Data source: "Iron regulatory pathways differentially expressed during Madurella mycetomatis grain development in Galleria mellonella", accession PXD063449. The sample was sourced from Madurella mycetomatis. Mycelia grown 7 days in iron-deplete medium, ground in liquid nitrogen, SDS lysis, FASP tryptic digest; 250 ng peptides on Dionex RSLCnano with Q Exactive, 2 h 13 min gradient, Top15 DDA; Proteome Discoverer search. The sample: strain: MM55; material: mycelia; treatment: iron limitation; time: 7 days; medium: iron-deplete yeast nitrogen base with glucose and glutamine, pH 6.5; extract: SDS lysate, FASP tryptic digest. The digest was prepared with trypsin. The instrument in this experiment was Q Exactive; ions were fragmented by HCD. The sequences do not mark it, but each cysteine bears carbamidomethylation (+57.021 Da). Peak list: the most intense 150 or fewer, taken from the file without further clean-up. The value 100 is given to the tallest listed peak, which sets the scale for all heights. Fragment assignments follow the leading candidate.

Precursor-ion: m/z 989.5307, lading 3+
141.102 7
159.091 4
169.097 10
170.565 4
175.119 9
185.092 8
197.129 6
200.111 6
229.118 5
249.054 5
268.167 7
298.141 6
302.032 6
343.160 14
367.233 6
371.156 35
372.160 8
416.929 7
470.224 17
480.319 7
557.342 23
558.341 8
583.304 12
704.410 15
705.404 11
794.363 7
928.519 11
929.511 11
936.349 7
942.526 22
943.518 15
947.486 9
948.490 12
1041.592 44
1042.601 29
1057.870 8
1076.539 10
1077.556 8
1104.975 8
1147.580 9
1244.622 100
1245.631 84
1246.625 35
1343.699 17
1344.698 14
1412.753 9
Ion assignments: 175.12 is y1, 557.34 is y5, 704.41 is y6, 947.49 is y8, 1076.54 is y9, 1147.58 is y10, 1244.62 is y11, 1343.70 is y12, 1077.56 is y20^2+, 480.32 is b5, 942.53 is b9, 1041.59 is b10, 141.10 is int PA-CO, 169.10 is int PA, 185.09 is int PS, 197.13 is int PV, 229.12 is int EV, 268.17 is int PVA, 298.14 is int PAE, 367.23 is int PVAV, 371.16 is int PSGE, 470.22 is int PSGEV, 372.16 is int PSGE isotope, 558.34 is y5 isotope, 1042.60 is b10 isotope, 1245.63 is y11 isotope, 1246.63 is y11 2nd isotope, 1344.70 is y12 isotope
Top candidate: LPVAVYGLEVPSGEVIVPAENEFPATIR
P(correct): 0.90
PTMs: none
Calculated monoisotopic mass: 2965.5801 Da
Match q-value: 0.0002
Measured neutral mass: 2965.570 Da
Specificity: one end was not made by the enzyme